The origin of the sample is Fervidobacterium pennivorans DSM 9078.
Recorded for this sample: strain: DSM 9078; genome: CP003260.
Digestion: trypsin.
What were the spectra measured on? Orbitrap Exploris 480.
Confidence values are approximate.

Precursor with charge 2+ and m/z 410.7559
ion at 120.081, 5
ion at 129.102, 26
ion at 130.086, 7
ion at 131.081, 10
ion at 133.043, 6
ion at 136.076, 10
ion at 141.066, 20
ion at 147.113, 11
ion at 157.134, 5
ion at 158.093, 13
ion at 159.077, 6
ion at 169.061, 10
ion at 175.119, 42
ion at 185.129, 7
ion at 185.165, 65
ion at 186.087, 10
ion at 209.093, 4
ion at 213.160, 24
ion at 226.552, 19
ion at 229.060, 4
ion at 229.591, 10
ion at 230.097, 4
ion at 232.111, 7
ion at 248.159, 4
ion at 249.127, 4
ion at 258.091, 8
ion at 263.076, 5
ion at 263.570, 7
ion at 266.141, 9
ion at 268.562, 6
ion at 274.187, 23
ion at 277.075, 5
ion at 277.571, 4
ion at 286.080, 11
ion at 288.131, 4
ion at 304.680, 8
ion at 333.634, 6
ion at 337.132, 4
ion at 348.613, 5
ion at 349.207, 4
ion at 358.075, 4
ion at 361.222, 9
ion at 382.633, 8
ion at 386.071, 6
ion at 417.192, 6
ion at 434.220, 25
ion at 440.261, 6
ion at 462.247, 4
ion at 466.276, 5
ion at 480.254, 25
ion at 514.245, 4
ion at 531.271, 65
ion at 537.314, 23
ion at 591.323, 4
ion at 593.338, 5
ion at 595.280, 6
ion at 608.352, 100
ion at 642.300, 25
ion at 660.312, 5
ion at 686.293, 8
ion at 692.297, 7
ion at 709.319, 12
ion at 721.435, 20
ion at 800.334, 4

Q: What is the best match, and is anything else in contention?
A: VLAAYRK (95%)

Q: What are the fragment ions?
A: y1 147.113 | y3 466.276 | y4 537.314 | y5 608.352 | y5++ 304.680 | y6 721.435 | y6++ 361.222 | b2 213.160 | y1-H2O 129.102 | y1-NH3 130.086 | y5-NH3 591.323 | a2 185.165 | internal AAYR 462.247 | imm. Y 136.076

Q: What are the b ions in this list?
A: b2.

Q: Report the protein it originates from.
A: Lon protease (lon, H9UA14), residues 746 to 752.

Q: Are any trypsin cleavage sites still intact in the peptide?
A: Cleavage did not occur after R6; the total is 1.